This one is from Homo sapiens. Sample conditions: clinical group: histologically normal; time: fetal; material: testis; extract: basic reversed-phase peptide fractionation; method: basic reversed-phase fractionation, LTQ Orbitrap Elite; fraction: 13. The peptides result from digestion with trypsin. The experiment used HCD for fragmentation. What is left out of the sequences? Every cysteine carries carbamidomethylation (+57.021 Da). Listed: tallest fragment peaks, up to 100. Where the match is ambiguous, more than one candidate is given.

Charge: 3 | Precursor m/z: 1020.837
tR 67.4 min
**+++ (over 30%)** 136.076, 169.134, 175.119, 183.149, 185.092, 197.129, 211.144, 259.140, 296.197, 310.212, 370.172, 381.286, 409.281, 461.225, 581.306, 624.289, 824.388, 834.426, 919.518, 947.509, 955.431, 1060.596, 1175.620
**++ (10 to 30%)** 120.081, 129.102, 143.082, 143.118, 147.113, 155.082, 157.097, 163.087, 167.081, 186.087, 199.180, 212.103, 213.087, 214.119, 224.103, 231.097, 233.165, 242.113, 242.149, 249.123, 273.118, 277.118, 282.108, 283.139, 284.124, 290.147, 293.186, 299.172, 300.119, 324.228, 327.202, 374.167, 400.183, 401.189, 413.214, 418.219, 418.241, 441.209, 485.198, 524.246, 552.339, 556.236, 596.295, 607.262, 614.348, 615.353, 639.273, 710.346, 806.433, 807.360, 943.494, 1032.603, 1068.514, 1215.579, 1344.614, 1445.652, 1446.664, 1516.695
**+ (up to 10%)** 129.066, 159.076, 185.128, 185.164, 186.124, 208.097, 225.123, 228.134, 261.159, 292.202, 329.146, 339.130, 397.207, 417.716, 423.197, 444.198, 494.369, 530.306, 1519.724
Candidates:
#1 [Carbamyl]-FNRYPLIIDPSGQATEFIMNEYKDR [0.99]
Chemical formula: C137H206N36O42S
Monoisotopic mass: 3059.4811 Da
Backbone bonds with an ion: 16 of 24
Source protein: Cytoplasmic dynein 1 heavy chain 1 (DYNC1H1, Q14204)
Protein positions: 3583-3607
Taxon: Homo sapiens
Neutral mass: 3059.489 Da
Fragment ions: 136.076: Imm-Y | 947.509: b7 | 834.426: b6 | 955.431: y7 | 175.119: y1 | 1175.620: b9 | 624.289: b4 | 461.225: b3 | 370.172: internal PSGQ | 581.306: y4 | 211.144: internal PL | 919.518: a7 | 185.092: internal PS | 1060.596: b8 | 183.149: internal PL-28 | 824.388: y6 | 806.433: a6 | 441.209: internal PSGQA | 1215.579: y9 | 290.147: y2 | 1068.514: y8 | 1032.603: a8 | 186.087: internal GQ | 213.087: internal DP | 596.295: a4 | 273.118: y2-17 | 233.165: internal FI-28 | 552.339: internal PLIID | 249.123: internal EF-28 | 277.118: internal EF | 282.108: internal DPS-18 | 242.113: internal PSG | 231.097: internal TE | 1344.614: y10 | 300.119: internal DPS | 224.103: internal PSG-18 | 120.081: Imm-F | 710.346: y5 | 167.081: internal PS-18 | 163.087: a1 | 807.360: y6-17 | 157.097: internal PS-28 | 418.241: y3 | 324.228: internal PLI | 607.262: b4-17 | 444.198: b3-17 | 261.159: internal FI | 417.716: b6^2 | 530.306: internal RYPL